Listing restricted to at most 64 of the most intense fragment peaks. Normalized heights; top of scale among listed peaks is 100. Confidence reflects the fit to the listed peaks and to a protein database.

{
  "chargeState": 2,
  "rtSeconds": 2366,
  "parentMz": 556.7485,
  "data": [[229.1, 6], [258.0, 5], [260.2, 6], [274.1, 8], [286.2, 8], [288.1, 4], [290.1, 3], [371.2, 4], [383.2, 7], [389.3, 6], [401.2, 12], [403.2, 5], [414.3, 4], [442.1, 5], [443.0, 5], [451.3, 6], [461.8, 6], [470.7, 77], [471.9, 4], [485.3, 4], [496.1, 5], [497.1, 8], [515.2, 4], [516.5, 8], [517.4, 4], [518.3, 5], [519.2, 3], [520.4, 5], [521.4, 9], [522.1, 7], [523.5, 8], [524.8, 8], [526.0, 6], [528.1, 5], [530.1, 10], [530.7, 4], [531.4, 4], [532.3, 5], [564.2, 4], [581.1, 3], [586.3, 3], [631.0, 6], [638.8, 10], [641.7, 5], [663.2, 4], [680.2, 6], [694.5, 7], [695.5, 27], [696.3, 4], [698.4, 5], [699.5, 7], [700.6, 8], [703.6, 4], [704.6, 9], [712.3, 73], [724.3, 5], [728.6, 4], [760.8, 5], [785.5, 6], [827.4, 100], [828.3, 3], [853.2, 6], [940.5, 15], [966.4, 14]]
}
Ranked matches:
#1 GDIDYC(+57.02)ELK 0.99
PTMs: carbamidomethylation on C6
Elemental formula: C47H73N11O18S
Intensity explained: 55%
Bonds covered: 7 of 8
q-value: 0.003
Precursor neutral mass: 1111.482 Da
Cleavage: one end was not made by the enzyme
Ions assigned:
- 260.2: y2
- 389.3: y3
- 712.3: y5
- 827.4: y6
- 940.5: y7
- 470.7: y7^2+
- 286.2: b3
- 401.2: b4
- 564.2: b5
- 724.3: b6
- 853.2: b7
- 966.4: b8
- 371.2: y3-H2O
- 532.3: y4-NH3
- 383.2: b4-H2O
- 258.0: a3
- 828.3: y6 13C

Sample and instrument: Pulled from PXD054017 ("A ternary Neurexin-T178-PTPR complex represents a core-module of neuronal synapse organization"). Species in the dataset: Mus musculus and Rattus norvegicus. Sample details: material: brain membrane fraction; treatment: affinity purification with anti-NRX3; method: Orbitrap Elite, CID top10. Proteins were proteolysed with trypsin. Fragmentation type: CID. Low-resolution MS/MS; allow 0.5 m/z on fragment masses.